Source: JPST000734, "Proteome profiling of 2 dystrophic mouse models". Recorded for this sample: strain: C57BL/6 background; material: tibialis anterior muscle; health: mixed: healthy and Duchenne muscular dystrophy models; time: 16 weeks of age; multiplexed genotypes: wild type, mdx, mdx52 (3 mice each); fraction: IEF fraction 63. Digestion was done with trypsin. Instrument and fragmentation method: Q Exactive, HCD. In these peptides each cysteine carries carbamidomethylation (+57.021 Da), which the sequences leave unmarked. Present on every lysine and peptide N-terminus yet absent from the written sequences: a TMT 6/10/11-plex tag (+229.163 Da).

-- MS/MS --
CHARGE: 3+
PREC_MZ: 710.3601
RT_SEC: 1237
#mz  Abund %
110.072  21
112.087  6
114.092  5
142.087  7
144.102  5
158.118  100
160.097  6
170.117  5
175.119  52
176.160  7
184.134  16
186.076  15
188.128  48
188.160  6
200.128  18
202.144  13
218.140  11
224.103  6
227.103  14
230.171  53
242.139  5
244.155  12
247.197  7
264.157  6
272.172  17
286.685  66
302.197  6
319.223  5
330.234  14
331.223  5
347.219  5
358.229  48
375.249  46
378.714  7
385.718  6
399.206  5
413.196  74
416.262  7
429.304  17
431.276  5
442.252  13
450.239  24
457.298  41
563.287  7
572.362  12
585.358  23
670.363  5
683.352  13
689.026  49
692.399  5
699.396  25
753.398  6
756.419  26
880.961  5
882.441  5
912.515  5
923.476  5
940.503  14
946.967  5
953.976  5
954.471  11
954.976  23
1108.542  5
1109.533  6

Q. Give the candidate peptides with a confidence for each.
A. QVQNGPSPEEM(ox)DIQRR, 99%

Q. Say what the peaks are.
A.
175.119 y1
331.223 y2
572.362 y4
286.685 y4++
358.229 b1
457.298 b2
585.358 b3
699.396 b4
756.419 b5
940.503 b7
442.252 y3-NH3
670.363 y5-NH3
923.476 b7-NH3
330.234 a1
429.304 a2
912.515 a7
689.026 prec-CH4SO+++
112.087 imm R-NH3
230.171 intact tag